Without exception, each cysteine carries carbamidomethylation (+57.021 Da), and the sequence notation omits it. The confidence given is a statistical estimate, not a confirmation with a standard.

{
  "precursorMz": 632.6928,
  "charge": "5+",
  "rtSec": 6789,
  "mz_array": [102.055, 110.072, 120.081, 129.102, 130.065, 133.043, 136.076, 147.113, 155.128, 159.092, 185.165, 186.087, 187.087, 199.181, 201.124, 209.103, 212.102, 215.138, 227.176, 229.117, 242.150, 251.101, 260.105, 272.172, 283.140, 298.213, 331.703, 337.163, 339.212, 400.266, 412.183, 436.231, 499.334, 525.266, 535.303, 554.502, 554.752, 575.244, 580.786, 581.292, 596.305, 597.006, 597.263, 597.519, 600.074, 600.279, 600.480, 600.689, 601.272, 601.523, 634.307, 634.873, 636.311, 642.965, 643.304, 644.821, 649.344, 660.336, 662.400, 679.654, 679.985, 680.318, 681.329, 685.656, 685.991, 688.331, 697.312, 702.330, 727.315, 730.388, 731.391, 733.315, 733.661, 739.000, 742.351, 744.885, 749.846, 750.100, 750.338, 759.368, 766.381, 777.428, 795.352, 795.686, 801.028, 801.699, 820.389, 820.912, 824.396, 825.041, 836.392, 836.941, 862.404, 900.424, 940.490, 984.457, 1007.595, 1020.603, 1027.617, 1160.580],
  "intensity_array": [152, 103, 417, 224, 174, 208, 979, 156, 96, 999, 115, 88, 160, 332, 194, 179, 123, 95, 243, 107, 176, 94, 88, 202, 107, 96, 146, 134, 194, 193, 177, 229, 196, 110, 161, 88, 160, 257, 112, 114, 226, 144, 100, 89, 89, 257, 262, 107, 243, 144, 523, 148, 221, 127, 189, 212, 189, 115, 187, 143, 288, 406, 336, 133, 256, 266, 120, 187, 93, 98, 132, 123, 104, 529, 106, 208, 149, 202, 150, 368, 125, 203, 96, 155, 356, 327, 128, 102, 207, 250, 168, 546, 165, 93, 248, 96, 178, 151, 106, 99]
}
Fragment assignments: y(2)+ +PR at 272.17, y(3)+ +K at 400.27, y(4)+ +V at 499.33, y(5)+ +Y at 662.40, y(5)++ at 331.70, y(6)+ +D at 777.43, y(7)+ +Y at 940.49, y(9)+ +GY at 1160.58, y(9)++ at 580.79, y(10)++ +Q at 644.82, y(11)++ +N(deam) at 702.33, y(12)++ +K at 766.38, y(15)+++ +EEH at 642.97, y(16)+++ +Q at 685.66, y(17)+++ +C at 739.00, y(18)+++ +W at 801.03, y(20)+++ +LA at 862.40, b(5)+ at 575.24, b(6)+ +L at 688.33, b(7)+ +A at 759.37, y(10)-NH3++ at 636.31, b(7)-NH3+ at 742.35, a(6)+ at 660.34, internal-PNA at 283.14, internal-PNAE at 412.18, internal-PNAEL at 525.27, internal-PNAELA at 596.31, Imm-E at 102.06, Imm-H at 110.07, Imm-C(cam) at 133.04, Imm-Y at 136.08, Imm-W at 159.09, y(9)++ isotope at 581.29, y(15)+++ isotope at 643.30, y(16)+++ isotope at 685.99
Possible identities:
1. YPNAELAWCQEEHKN(deam)QGYYDYVKPR [85%]
2. YPNAELAWCQEEHKNQ(deam)GYYDYVKPR [10%]
These differ only in where the modification sits.
Modified residues: deamidation on N15
Molecular formula: C142H199N37O44S
Calculated monoisotopic mass: 3158.4192 Da
Explained intensity: 42%
Protein's organism: Homo sapiens
Neutral mass: 3158.428 Da

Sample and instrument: Sample species: Homo sapiens. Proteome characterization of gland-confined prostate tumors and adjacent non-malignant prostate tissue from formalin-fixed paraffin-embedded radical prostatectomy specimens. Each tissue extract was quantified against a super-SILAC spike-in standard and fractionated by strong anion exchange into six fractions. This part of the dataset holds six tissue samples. Sample conditions: material: FFPE prostate tissue; extract: whole cell protein extract; method: super-SILAC spike-in, SAX fractionation, Q Exactive. Protein digestion was performed with trypsin. Frag. method: HCD.